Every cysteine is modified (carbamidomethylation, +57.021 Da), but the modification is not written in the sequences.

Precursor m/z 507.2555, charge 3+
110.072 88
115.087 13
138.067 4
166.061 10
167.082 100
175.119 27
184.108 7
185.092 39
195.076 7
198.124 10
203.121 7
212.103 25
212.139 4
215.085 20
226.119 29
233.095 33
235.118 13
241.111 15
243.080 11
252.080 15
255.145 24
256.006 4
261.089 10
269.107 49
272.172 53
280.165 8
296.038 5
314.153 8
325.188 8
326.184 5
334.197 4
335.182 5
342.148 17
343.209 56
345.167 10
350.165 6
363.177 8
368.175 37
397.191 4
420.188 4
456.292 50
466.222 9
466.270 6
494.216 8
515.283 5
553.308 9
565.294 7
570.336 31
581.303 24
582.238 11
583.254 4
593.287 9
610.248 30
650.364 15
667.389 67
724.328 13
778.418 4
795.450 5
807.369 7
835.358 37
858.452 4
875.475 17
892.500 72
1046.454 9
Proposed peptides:
1) EMVMHPQPNLAPR: confident, 99%
Modified residues: none; Molecular formula: C65H106N20O18S2; Calculated mass: 1518.7435 Da; Share of listed intensity explained: 71%; Cleavages seen: 10 of 12; From protein: Ubiquitin-like domain-containing protein (LtaPh_2522800, A0A640KJV3); Location: 203-215
Interpreted peaks: [(110.072, "H immonium"), (892.500, "y8"), (667.389, "y6"), (343.209, "y3"), (272.172, "y2"), (456.292, "y4"), (269.107, "int(MH)"), (368.175, "int(VMH)"), (835.358, "b7-H2O"), (233.095, "a2"), (570.336, "y5"), (610.248, "b5-H2O"), (226.119, "int(PQ)"), (175.119, "y1"), (212.103, "int(PN)"), (255.145, "y2-NH3"), (875.475, "y8-NH3"), (342.148, "b3-H2O"), (650.364, "y6-NH3"), (241.111, "int(MH-CO)"), (235.118, "int(HP)"), (243.080, "b2-H2O"), (261.089, "b2"), (198.124, "int(PQ-CO)"), (553.308, "y5-NH3"), (1046.454, "b9-H2O"), (363.177, "int(HPQ)"), (325.188, "int(PNL)"), (494.216, "int(MHPQ)"), (184.108, "int(PN-CO)"), (795.450, "y7"), (515.283, "y9++"), (326.184, "y3-NH3"), (778.418, "y7-NH3"), (334.197, "y6++")]

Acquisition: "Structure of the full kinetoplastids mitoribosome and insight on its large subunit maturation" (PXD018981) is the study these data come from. The study covers Leishmania tarentolae and Trypanosoma cruzi cruzi. Cleavage enzyme: trypsin. Acquisition details: instrument Q Exactive, fragmentation HCD.